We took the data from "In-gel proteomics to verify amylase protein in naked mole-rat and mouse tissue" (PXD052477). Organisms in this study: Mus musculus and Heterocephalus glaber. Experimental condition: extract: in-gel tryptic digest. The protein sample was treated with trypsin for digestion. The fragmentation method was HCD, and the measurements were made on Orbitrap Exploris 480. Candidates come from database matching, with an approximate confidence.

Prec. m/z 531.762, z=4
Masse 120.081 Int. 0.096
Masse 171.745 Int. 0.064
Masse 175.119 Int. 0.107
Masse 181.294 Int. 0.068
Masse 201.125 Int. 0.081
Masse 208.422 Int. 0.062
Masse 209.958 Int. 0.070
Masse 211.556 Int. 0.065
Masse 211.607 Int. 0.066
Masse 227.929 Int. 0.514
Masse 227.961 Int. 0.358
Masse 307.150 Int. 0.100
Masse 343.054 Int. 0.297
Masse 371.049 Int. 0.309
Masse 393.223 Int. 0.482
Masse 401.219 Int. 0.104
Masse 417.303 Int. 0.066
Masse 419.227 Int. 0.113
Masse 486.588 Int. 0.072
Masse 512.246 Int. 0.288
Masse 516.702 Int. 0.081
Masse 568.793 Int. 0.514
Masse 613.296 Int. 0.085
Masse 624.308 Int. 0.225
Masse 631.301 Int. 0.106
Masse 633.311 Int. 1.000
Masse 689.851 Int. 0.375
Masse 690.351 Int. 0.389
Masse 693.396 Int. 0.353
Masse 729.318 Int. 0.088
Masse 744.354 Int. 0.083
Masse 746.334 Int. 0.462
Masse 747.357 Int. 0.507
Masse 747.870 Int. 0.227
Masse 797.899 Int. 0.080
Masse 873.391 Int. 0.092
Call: KGESQTDIEITREEDFAR [highly likely, 90%]
Bonds covered: 8 of 17 | Measured neutral mass: 2123.019 Da
Annotated peaks:
175.119 y1
393.223 y3
512.246 y8(2+)
568.793 y9(2+)
633.311 y10(2+)
689.851 y11(2+)
747.357 y12(2+)
797.899 y13(2+)
631.301 b6
746.334 b7
624.308 y10-H2O(2+)
613.296 b6-H2O
307.150 b6-H2O(2+)
729.318 b7-NH3
120.081 immonium F
690.351 y11(2+) M+1